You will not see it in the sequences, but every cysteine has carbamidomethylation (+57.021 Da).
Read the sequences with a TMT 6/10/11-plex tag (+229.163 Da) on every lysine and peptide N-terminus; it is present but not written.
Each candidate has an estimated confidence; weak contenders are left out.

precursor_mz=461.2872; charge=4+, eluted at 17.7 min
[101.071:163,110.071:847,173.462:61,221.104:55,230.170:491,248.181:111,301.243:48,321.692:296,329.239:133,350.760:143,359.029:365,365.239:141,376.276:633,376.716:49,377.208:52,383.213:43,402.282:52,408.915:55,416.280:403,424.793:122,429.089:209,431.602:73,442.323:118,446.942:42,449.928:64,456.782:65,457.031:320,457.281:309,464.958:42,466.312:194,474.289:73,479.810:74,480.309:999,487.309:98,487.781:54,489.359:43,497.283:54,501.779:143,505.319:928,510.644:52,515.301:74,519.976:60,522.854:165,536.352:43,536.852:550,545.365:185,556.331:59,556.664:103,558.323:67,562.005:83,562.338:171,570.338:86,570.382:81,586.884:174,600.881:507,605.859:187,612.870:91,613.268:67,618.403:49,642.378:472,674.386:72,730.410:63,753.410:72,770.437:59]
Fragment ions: y1 +K = 376.276, y2 +E = 505.319, y3 +H = 642.378, y3++ = 321.692, y4 +Q = 770.437, b2++ +KL = 350.760, b3++ +M = 416.280, b4++ +Q = 480.309, b5++ +L = 536.852, b6++ +Q = 600.881, y2-H2O = 487.309, y4-NH3 = 753.410, y4-H2O++ = 376.716, y4-NH3++ = 377.208, y6-H2O++ = 497.283, precursor-H2O++++ = 456.782, precursor-NH3++++ = 457.031, immonium Q = 101.071, immonium H = 110.071, cleaved tag = 230.170, precursor-NH3++++ M+1 = 457.281
Possible identities:
1. KLMQLQHEK, 99%
PTMs: only the fixed ones | Elemental formula: C74[13C]12H147N18[15N]3O20S | Calculated mass: 1841.1166 Da | Precursor mass error: +1.7 ppm | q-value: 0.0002 | Taxon: Homo sapiens | Stretches of unproven order: K1-L2

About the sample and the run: Organism of origin: Homo sapiens. Recorded for this sample: material: sperm from semen; clinical group: normal. The proteins were cleaved with trypsin. Run on Orbitrap Fusion, fragmented with HCD.